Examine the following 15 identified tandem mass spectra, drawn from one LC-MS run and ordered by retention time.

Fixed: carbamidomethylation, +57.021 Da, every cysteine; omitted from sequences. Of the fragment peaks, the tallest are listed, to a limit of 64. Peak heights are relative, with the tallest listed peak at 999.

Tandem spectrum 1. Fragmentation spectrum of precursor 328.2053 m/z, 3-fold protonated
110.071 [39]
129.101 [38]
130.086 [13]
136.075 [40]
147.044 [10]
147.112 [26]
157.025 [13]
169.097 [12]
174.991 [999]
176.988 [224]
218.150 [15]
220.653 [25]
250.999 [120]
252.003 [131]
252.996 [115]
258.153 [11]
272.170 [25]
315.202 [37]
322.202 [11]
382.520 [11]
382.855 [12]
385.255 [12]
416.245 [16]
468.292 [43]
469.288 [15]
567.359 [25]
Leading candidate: TRPIVTPAK [good]
Observed mass: 981.594 Da
Peak identities:
129.101 y(1)-H2O
130.086 y(1)-NH3
147.112 y(1)
218.150 y(2)
258.153 b(2)
315.202 y(3)
322.202 parent-H2O+++
416.245 y(4)
468.292 b(4)
567.359 b(5)

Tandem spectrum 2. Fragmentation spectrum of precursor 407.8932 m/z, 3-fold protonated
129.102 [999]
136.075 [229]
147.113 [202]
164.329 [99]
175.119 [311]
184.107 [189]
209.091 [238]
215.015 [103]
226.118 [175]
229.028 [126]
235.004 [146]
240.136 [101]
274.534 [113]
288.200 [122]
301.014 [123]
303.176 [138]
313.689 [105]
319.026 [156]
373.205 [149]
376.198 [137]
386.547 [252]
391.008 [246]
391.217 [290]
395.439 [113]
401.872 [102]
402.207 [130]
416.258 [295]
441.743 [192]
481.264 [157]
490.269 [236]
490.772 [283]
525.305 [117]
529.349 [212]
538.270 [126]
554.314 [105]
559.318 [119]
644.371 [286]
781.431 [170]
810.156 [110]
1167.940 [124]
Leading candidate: NKPTHDILQR [firm]
Observed mass: 1220.658 Da
Peak identities:
175.119 y(1)
226.118 b(2)-NH3
303.176 y(2)
313.689 y(5)-H2O++
391.217 y(6)++
416.258 y(3)
441.743 y(7)++
481.264 y(8)-H2O++
490.269 y(8)++
490.772 y(8)++ 13C
529.349 y(4)
554.314 y(9)++
644.371 y(5)
781.431 y(6)

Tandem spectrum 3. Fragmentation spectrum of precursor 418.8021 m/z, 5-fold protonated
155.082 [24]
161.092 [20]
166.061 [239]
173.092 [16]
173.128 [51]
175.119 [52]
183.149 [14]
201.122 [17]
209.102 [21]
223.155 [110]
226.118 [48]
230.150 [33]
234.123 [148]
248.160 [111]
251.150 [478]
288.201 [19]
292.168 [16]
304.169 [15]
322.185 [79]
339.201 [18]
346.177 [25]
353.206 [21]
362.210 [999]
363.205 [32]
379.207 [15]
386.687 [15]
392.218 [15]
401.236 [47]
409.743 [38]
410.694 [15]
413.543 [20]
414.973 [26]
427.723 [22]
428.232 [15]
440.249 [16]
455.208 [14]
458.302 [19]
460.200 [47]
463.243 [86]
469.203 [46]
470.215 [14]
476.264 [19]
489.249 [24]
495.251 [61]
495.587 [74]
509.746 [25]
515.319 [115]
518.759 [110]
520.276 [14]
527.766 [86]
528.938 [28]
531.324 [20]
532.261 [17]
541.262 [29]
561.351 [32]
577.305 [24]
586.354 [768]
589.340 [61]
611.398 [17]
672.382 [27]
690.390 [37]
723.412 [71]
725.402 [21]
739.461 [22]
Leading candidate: NKHPDEDTVEAEGHEVKR [good]
Observed mass: 2088.974 Da
Peak identities:
175.119 y(1)
226.118 b(2)-NH3
363.205 y(6)++
427.723 y(7)++
460.200 b(8)-H2O++
463.243 y(8)++
469.203 b(8)++
518.759 y(9)-H2O++
527.766 y(9)++
531.324 y(4)
577.305 y(10)++
725.402 y(6)
Likely also present: IHAGPITK (2+, m/z 418.75): y(2) 248.160, b(2) 251.150, b(3) 322.185, b(4) 379.207, y(5) 515.319, y(6) 586.354, b(6) 589.340, b(7) 690.390, y(7) 723.412

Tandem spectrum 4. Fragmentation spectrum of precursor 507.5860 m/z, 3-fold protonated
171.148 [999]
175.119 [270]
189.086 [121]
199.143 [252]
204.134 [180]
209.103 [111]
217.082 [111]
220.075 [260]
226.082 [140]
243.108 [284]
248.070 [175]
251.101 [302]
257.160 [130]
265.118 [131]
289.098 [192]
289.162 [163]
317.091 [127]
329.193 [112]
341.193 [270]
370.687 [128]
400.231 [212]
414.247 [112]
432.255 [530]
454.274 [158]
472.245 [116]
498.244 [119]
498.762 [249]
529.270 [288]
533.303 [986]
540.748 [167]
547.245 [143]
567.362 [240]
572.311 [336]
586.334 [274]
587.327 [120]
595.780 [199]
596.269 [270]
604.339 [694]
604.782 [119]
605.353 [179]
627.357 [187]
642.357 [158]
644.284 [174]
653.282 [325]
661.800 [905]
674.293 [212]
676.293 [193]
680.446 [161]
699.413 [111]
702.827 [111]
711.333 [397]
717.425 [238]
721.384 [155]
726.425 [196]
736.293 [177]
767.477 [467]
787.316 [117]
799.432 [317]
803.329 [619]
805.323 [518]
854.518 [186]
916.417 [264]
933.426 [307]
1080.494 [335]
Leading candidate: VVNQFKEEEENR [good]
Observed mass: 1519.736 Da
Peak identities:
171.148 a(2)
175.119 y(1)
199.143 b(2)
265.118 y(4)-H2O++
289.162 y(2)
540.748 y(8)++
547.245 y(4)
595.780 y(9)-H2O++
596.269 y(9)-NH3++
604.782 y(9)++
653.282 y(10)-NH3++
661.800 y(10)++
676.293 y(5)
702.827 y(11)-NH3++
711.333 y(11)++
787.316 y(6)-H2O
805.323 y(6)
933.426 y(7)
1080.494 y(8)
Likely also present: CSSILLHGK (2+, m/z 507.77): y(2) 204.134, b(2) 248.070, y(3) 341.193, y(4) 454.274, y(5) 567.362, y(6) 680.446, y(7) 767.477

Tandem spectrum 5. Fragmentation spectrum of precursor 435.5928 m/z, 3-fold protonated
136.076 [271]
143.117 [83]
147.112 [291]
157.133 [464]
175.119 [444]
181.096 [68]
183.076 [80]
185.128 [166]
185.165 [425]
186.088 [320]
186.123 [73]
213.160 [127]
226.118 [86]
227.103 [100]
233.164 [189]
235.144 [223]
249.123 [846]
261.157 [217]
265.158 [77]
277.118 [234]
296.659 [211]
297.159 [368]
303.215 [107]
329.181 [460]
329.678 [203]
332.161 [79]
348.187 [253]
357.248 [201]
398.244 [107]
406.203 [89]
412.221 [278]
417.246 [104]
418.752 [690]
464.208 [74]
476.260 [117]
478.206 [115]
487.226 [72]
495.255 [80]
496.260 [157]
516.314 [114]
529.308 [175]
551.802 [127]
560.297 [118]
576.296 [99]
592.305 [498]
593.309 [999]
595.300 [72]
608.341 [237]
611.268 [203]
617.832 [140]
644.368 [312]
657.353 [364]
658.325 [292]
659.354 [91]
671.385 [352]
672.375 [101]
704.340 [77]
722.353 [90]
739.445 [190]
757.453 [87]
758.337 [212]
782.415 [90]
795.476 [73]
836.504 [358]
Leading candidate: AIANVPPIPEKR [firm]
Organism: Cricetulus griseus
Observed mass: 1303.757 Da
Peak identities:
157.133 a(2)
175.119 y(1)
185.128 b(2)
265.158 y(4)++
303.215 y(2)
418.752 y(7)++
529.308 y(4)
739.445 y(6)
836.504 y(7)

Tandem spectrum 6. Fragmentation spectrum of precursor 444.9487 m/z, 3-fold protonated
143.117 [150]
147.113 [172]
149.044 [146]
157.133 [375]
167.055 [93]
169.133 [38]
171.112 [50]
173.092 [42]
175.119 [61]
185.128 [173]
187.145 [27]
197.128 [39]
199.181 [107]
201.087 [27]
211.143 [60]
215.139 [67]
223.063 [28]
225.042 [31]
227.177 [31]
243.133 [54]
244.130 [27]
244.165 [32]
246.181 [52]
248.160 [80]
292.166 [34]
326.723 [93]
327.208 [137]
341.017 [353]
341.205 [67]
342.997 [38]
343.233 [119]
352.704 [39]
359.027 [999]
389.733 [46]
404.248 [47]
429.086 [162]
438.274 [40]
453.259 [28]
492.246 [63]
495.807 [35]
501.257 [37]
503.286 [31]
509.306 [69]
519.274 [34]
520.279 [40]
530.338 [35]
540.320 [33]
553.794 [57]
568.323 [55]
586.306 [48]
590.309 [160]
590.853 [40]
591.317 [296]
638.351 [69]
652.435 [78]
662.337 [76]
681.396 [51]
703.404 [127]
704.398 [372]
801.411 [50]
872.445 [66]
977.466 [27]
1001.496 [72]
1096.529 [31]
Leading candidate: RKGPELPLVPVK [good]
Organism: Cricetulus griseus
Observed mass: 1331.824 Da
Peak identities:
147.113 y(1)
246.181 y(2)
326.723 y(6)++
341.205 b(6)++
343.233 y(3)
389.733 b(7)++
495.807 b(9)++
568.323 b(5)
652.435 y(6)
681.396 b(6)
Likely also present: YGIEAYEAYKK (3+, m/z 445.56): y(3) 438.274, y(4) 509.306, y(5) 638.351, y(6) 801.411, y(7) 872.445, y(8) 1001.496

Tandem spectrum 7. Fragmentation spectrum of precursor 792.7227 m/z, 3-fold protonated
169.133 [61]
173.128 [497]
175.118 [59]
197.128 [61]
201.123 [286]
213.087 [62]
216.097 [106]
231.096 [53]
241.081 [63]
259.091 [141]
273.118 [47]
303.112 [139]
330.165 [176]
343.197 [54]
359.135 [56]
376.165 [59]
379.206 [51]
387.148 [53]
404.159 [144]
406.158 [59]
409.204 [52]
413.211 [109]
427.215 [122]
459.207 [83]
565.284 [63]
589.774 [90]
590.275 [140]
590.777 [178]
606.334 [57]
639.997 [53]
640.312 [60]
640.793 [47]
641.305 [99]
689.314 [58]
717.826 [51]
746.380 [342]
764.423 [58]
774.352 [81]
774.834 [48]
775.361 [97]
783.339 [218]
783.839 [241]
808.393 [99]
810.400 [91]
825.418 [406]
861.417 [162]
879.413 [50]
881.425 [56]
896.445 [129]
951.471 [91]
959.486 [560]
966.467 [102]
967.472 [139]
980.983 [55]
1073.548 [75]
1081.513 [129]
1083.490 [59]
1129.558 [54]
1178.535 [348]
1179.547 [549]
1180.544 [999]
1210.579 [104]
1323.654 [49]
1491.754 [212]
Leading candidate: SLEEPVTEPALENAAPSTHGAQK [good]
Observed mass: 2375.146 Da
Peak identities:
173.128 a(2)
201.123 b(2)
330.165 b(3)
413.211 y(8)++
427.215 internal EPVT
459.207 b(4)
746.380 y(15)++
808.393 y(8)-NH3
825.418 y(8)
861.417 y(17)++
896.445 y(9)
959.486 y(19)++
1210.579 y(12)
1323.654 y(13)
1491.754 y(15)
Likely also present: MGNTPDSASDNLGFR (2+, m/z 791.35): y(1) 175.118, b(3) 303.112, y(3) 379.206, b(4) 404.159, y(5) 606.334, y(9) 966.467, y(11) 1178.535

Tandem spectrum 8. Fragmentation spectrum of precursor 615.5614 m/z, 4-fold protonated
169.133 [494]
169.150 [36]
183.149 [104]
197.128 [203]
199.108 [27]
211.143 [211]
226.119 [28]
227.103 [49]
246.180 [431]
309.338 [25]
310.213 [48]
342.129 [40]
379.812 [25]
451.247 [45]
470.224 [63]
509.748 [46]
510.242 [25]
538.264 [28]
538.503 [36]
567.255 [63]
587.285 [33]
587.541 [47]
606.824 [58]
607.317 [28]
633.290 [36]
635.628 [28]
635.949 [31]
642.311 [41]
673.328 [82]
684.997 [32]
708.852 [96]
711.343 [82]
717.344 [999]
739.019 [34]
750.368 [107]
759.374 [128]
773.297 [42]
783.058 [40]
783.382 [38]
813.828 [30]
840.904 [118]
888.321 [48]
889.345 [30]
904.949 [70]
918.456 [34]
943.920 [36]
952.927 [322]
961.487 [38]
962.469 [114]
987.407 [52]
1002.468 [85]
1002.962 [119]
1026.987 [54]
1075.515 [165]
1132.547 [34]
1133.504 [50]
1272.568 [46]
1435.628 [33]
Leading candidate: IPVPEDKYTALVDNEEREDVK [firm]
Organism: Cricetulus griseus
Observed mass: 2458.216 Da
Peak identities:
169.133 internal PV-CO
183.149 a(2)
197.128 internal PV
199.108 internal PE-CO
211.143 b(2)
227.103 internal PE
246.180 y(2)
310.213 b(3)
342.129 internal PED
470.224 internal PEDK
509.748 y(8)++
538.264 y(18)++++
567.255 y(9)++
633.290 internal PEDKY
673.328 y(11)++
684.997 y(17)+++
708.852 y(12)++
717.344 y(18)+++
750.368 y(19)+++
759.374 y(13)++
840.904 y(14)++
904.949 y(15)++
962.469 y(16)++
1026.987 y(17)++
1075.515 y(18)++
1133.504 y(9)

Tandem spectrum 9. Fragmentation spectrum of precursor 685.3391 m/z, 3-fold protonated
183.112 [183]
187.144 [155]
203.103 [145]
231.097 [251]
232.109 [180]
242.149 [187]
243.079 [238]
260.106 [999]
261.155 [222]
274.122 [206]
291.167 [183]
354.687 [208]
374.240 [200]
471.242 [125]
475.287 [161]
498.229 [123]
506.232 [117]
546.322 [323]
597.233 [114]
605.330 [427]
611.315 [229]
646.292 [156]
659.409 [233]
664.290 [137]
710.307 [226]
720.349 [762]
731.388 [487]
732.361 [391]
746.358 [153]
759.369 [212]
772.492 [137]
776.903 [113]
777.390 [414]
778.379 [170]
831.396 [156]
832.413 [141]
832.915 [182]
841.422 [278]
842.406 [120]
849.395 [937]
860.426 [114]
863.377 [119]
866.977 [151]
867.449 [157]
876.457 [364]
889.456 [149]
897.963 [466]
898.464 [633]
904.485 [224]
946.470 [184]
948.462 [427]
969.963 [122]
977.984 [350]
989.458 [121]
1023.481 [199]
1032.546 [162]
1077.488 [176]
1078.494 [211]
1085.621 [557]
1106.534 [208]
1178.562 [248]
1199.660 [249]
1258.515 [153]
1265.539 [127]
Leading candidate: VCIESEHNPDTLLATLNK [firm]
Organism: Cricetulus griseus
Observed mass: 2052.995 Da
Peak identities:
232.109 a(2)
260.106 b(2)
261.155 y(2)
374.240 y(3)
475.287 y(4)
546.322 y(5)
659.409 y(6)
772.492 y(7)
776.903 y(14)++
832.413 y(15)-H2O++
832.915 y(15)-NH3++
841.422 y(15)++
889.456 y(16)-NH3++
897.963 y(16)++
898.464 y(16)++ 13C
977.984 y(17)++
1085.621 y(10)
1199.660 y(11)

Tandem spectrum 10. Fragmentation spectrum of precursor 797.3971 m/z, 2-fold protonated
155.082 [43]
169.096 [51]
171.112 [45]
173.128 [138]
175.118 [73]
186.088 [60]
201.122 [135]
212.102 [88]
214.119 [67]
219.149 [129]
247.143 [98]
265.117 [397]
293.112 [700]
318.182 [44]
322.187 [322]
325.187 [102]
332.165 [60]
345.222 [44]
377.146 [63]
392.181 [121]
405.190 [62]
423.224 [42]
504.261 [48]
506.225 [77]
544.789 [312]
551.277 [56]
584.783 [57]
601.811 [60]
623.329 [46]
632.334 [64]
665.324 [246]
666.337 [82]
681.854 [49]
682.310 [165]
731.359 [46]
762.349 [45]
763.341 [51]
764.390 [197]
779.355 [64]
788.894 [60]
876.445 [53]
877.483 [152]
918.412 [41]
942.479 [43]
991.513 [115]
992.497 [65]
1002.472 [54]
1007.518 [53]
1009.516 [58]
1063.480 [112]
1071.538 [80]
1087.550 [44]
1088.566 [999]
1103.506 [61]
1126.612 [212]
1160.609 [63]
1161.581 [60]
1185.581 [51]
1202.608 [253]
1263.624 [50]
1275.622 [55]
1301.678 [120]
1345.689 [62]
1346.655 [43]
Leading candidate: YEVNPNLVNQFEK [firm]
Observed mass: 1592.780 Da
Peak identities:
212.102 internal NP
214.119 internal VN
265.117 a(2)
293.112 b(2)
325.187 internal PNL
392.181 b(3)
423.224 y(3)
506.225 b(4)
544.789 y(9)++
551.277 y(4)
601.811 y(10)++
665.324 y(5)
764.390 y(6)
788.894 parent-NH3++
877.483 y(7)
991.513 y(8)
1071.538 y(9)-NH3
1088.566 y(9)
1185.581 y(10)-NH3
1202.608 y(10)
1301.678 y(11)

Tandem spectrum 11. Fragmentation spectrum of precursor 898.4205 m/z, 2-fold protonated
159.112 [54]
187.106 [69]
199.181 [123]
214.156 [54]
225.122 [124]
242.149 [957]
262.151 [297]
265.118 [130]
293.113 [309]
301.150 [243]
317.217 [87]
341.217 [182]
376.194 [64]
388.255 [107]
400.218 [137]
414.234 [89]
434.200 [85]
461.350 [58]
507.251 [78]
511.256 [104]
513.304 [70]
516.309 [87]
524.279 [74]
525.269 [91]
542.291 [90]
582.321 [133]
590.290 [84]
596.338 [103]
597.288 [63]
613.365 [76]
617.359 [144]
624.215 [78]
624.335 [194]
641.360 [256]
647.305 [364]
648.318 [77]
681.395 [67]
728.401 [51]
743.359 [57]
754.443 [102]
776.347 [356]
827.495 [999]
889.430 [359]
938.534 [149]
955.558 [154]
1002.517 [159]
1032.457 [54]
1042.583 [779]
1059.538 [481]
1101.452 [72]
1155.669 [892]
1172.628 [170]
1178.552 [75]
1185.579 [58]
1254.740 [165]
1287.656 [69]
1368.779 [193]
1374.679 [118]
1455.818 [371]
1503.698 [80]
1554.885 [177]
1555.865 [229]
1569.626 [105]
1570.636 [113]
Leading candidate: YEESDLGLLEGGVGDSR [firm]
Organism: Cricetulus griseus
Observed mass: 1794.826 Da
Peak identities:
262.151 y(2)
265.118 a(2)
293.113 b(2)
434.200 y(4)
590.290 y(6)
624.215 b(5)
647.305 y(7)
743.359 y(15)-H2O++
776.347 y(8)
889.430 y(9)
1002.517 y(10)
1059.538 y(11)
1172.628 y(12)
1287.656 y(13)
1374.679 y(14)
Likely also present: LQVSNVLSQPLTQAAVK (2+, m/z 898.51): b(2) 242.149, y(3) 317.217, b(3) 341.217, y(4) 388.255, b(5) 542.291, y(6) 617.359, b(6) 641.360, b(7) 754.443, y(8) 827.495, y(9) 955.558, y(10) 1042.583, y(11) 1155.669, y(12) 1254.740, y(13) 1368.779, y(14) 1455.818, y(15) 1554.885

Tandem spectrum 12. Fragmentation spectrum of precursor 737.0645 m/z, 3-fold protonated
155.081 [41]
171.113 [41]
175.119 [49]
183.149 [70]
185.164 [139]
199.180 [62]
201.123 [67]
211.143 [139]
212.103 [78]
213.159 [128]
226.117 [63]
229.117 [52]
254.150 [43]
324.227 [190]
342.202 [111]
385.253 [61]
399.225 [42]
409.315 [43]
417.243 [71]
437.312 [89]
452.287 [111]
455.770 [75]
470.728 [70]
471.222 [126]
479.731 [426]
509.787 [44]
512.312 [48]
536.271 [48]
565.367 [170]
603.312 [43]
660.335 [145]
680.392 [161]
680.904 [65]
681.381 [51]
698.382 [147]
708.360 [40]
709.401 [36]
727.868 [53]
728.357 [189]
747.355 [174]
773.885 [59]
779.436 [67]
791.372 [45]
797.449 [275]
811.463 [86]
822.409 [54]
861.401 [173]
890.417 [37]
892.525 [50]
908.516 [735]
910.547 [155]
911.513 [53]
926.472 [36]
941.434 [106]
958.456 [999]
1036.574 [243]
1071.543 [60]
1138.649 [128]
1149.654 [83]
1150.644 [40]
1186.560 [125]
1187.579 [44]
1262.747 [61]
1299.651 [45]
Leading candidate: LVGQGATAVLLDLPNSGGEAQAK [firm]
Observed mass: 2208.172 Da
Peak identities:
171.113 internal AV
183.149 internal LP-CO
185.164 a(2)
201.123 y(2)-NH3
211.143 internal LP
212.103 internal PN
213.159 b(2)
229.117 internal LD
342.202 internal LLD
417.243 y(4)
470.728 y(10)-H2O++
471.222 y(10)-NH3++
479.731 y(10)++
536.271 y(11)++
603.312 y(6)
660.335 y(7)
698.382 b(8)
747.355 y(8)
779.436 b(9)-H2O
797.449 b(9)
861.401 y(9)
892.525 b(10)-H2O
910.547 b(10)
941.434 y(10)-NH3
958.456 y(10)
1071.543 y(11)
1138.649 b(12)
1186.560 y(12)
1299.651 y(13)

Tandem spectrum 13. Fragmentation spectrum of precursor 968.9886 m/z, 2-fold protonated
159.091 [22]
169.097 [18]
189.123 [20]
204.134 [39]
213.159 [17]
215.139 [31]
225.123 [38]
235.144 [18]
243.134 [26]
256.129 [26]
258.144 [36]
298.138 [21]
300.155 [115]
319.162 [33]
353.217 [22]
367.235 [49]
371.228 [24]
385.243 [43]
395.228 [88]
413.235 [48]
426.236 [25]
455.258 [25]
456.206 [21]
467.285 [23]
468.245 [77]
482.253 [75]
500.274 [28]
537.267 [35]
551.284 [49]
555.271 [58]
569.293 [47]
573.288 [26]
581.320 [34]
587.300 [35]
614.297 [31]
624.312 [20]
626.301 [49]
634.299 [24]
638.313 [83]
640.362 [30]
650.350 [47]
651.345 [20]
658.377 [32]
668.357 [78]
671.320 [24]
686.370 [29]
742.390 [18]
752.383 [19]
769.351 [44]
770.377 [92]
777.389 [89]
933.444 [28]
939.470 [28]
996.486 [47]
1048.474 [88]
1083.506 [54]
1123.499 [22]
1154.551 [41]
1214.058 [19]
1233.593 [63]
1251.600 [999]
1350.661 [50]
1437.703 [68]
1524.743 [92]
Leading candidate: ELGLSSVPASGGLMGVYDGK [firm]
Organism: Cricetulus griseus
Observed mass: 1935.963 Da
Peak identities:
169.097 internal PA
204.134 y(2)
215.139 a(2)
225.123 b(2)-H2O
243.134 b(2)
256.129 internal PAS
258.144 internal GLS
300.155 b(3)
319.162 y(3)
371.228 internal LGLS
385.243 a(4)
395.228 b(4)-H2O
413.235 b(4)
482.253 b(5)-H2O
500.274 b(5)
569.293 b(6)-H2O
587.300 b(6)
626.301 y(13)++
638.313 y(6)
658.377 a(7)
668.357 b(7)-H2O
686.370 b(7)
769.351 y(7)
939.470 y(9)
996.486 y(10)
1083.506 y(11)
1154.551 y(12)
1233.593 y(13)-H2O
1251.600 y(13)
1350.661 y(14)
1437.703 y(15)
1524.743 y(16)

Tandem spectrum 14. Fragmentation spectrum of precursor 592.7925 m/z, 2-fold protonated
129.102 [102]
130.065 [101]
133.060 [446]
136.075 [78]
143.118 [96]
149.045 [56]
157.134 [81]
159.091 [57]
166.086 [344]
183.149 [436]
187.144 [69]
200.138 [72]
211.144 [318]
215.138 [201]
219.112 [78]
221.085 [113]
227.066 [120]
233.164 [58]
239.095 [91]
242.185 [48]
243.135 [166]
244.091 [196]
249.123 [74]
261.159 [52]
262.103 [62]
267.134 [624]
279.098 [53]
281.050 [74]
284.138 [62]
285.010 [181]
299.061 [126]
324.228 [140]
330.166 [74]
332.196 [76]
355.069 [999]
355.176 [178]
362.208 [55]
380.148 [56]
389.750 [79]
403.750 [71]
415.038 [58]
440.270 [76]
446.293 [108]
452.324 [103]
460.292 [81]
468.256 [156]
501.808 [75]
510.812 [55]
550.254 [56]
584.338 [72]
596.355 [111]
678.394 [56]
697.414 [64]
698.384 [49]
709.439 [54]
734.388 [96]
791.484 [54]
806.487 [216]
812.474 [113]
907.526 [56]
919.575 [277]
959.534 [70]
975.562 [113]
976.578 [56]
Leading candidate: LTDYVAFLEN [good]
Organism: Cricetulus griseus
Observed mass: 1183.570 Da
Peak identities:
133.060 y(1)
136.075 Y immonium
187.144 a(2)
215.138 b(2)
244.091 y(2)-H2O
262.103 y(2)
330.166 b(3)

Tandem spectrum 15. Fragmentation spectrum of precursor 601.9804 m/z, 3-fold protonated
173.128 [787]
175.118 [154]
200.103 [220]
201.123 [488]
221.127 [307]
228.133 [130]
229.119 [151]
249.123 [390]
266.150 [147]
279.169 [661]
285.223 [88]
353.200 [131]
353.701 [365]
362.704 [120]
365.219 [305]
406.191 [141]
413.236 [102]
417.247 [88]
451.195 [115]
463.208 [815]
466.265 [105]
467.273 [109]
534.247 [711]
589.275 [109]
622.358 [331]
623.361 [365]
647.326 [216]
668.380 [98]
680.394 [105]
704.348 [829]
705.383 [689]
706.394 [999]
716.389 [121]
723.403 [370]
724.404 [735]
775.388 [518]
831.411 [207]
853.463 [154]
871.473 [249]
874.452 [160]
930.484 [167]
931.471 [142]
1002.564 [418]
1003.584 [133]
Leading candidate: LDLSTTEAVVAGIAGACR [firm]
Observed mass: 1802.919 Da
Peak identities:
175.118 y(1)
200.103 internal AGA
201.123 a(2)
228.133 internal VAG
229.119 b(2)
406.191 y(3)
463.208 y(4)
534.247 y(5)
647.326 y(6)
704.348 y(7)
775.388 y(8)
831.411 b(8)
874.452 y(9)
930.484 b(9)

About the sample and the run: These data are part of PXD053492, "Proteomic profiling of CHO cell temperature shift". The sample material stems from Cricetulus griseus. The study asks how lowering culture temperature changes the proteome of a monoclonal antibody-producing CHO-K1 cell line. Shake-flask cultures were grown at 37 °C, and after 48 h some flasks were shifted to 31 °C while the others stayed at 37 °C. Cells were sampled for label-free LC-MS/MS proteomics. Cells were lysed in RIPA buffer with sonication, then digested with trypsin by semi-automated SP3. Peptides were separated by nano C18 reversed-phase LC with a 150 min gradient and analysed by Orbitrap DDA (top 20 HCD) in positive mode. The peptides come from proteins digested with trypsin. Recorded with HCD fragmentation (instrument: Orbitrap Eclipse).